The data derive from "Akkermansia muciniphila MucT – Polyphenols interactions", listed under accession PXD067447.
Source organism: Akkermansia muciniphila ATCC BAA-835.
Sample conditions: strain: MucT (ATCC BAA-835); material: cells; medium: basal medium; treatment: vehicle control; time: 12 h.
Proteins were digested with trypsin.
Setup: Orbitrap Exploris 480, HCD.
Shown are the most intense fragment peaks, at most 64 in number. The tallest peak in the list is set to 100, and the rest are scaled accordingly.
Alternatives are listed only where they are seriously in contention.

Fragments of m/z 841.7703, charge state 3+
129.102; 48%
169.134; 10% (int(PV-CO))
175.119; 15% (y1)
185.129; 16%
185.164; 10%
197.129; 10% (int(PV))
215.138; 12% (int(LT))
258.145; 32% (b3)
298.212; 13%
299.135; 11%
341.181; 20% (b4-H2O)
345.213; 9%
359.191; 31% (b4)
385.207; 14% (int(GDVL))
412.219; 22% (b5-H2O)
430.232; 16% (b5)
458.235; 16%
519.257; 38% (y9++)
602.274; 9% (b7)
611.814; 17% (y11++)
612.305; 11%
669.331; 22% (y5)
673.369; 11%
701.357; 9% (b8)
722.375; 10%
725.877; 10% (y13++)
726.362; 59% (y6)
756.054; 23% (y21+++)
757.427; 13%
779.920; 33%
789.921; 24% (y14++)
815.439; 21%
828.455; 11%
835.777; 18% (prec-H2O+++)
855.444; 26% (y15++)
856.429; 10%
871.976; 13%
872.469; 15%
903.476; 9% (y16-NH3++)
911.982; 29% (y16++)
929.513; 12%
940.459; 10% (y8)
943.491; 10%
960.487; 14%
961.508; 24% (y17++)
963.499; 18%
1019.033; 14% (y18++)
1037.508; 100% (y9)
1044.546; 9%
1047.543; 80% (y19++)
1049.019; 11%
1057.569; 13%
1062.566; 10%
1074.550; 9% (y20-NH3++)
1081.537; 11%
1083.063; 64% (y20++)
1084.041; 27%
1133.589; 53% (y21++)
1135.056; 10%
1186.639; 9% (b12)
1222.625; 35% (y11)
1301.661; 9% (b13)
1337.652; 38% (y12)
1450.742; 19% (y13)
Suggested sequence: SGLTAGDVLMKLN(+0.98)GKPVDGMYSIR (almost certain, 99%)
Modified residues: deamidation on N13
Formula: C109H183N29O35S2
Theoretical neutral mass: 2522.2873 Da
Precursor mass error: +0.7 ppm
Explained intensity: 69%
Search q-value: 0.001
Source protein: PDZ/DHR/GLGF domain protein (Amuc_0175, B2ULX5)
Neutral mass: 2522.289 Da
Order taken from the database: S1-L3, G14-K15, V17-D18, M20-I23